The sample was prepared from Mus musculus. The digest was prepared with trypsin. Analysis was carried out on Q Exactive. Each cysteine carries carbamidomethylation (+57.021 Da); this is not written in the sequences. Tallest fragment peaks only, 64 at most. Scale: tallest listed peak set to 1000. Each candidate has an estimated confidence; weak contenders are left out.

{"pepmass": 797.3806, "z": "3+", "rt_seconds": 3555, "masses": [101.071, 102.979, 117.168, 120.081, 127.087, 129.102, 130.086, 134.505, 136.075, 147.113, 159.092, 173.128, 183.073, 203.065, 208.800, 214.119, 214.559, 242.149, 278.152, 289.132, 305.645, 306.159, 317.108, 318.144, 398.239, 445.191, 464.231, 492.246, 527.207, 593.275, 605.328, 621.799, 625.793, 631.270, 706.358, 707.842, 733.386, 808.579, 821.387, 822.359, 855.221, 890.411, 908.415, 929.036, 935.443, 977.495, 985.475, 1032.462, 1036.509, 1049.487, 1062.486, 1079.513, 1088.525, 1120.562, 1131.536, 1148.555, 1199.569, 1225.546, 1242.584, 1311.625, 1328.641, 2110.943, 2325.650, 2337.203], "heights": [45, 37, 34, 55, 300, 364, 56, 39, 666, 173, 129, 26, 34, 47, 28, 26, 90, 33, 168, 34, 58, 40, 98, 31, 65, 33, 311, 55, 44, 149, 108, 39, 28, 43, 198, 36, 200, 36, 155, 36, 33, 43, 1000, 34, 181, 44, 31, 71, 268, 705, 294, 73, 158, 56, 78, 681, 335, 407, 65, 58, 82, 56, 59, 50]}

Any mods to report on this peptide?
Yep: carbamylation on K12.

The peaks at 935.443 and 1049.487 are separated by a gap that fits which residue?
Gap: 114.044 | Match: asparagine (N) | Residue mass: 114.043

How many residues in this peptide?
Peptide length = 19 residues.

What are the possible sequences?
1) KAYELQSDNVYK[Carbamyl]SDLEWMK: 0.90

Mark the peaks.
Q immonium	101.071
y1-H2O	129.102
y1-NH3	130.086
Y immonium	136.075
y1	147.113
W immonium	159.092
internal SD	203.065
internal NV	214.119
internal LQ	242.149
y2	278.152
internal SDN	317.108
internal SDLE	445.191
y3	464.231
b4	492.246
y4	593.275
b5	605.328
y9²⁺	621.799
y5	706.358
b6	733.386
y6	821.387
y7-H2O	890.411
y7	908.415
b8	935.443
b9-NH3	1032.462
b9	1049.487
y8-NH3	1062.486
y8	1079.513
a10	1120.562
b10	1148.555
y9-NH3	1225.546
y9	1242.584
b11	1311.625

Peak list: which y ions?
y1, y2, y3, y4, y5, y6, y7, y8 and y9.